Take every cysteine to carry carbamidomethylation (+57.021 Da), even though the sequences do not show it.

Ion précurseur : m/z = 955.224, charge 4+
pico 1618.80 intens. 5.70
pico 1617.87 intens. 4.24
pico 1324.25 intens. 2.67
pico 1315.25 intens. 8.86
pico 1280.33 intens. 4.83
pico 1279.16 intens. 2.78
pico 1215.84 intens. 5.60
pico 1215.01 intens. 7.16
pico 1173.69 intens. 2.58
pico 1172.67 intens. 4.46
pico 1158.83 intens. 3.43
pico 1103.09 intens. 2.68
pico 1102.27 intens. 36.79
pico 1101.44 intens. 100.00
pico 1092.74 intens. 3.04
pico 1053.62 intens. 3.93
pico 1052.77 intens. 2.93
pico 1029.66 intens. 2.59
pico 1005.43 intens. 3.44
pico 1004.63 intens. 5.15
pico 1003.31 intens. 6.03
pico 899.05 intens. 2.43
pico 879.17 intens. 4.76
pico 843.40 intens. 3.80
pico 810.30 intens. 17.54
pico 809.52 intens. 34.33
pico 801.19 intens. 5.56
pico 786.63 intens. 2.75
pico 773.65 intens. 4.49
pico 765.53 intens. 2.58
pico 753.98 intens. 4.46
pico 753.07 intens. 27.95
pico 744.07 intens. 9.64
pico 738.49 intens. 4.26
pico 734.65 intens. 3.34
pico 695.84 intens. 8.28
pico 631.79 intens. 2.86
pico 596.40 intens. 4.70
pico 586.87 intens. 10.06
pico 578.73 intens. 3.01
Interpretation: N[+0.9840]GVHTLDHEWAENLPVTFAAEVVDEPGNHIPRPR - more likely than not, 75% / another sequence or form - less likely, 25%
Precursor neutral mass: 3816.867 Da
Peak annotations: 879.17 y16++; 1003.31 y18++; 1052.77 y19++; 1101.44 y20++; 1215.01 y22++; 1279.16 y23++; 738.49 b7; 1004.63 b9; 695.84 b12++; 753.07 b13++; 1617.87 b14; 809.52 b14++; 586.87 y10++ or b10-H2O++

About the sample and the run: Species: Cutibacterium granulosum DSM 20700. Peptides were produced with trypsin as the protease. Fragmentation by CID; spectra measured on Orbitrap Fusion Lumos. MS2 resolution: low (0.5 m/z tolerance).